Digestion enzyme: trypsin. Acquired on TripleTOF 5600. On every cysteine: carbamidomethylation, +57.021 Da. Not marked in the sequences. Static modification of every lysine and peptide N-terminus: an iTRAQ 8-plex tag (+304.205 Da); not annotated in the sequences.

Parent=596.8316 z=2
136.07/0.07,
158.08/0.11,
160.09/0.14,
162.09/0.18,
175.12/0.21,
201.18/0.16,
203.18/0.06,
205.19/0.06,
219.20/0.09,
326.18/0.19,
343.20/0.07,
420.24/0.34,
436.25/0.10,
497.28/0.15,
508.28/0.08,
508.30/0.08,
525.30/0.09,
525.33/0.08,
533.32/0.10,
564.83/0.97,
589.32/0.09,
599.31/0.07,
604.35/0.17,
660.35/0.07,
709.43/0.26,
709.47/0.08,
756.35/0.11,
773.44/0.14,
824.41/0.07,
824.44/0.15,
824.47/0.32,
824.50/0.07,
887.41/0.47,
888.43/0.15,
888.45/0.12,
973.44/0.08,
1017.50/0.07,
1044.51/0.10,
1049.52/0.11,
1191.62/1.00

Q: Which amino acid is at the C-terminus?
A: R (arginine).

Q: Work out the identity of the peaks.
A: 175.12 [y1], 420.24 [b1], 533.32 [b2], 589.32 [y5], 604.35 [b3], 660.35 [y6], 709.43 [y7-CH4SO], 773.44 [y7]

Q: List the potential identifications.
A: DLAPM(+15.99)GIR, 99%

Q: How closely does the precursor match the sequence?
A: Theory gives m/z 596.8367; the error is then -8.5 ppm.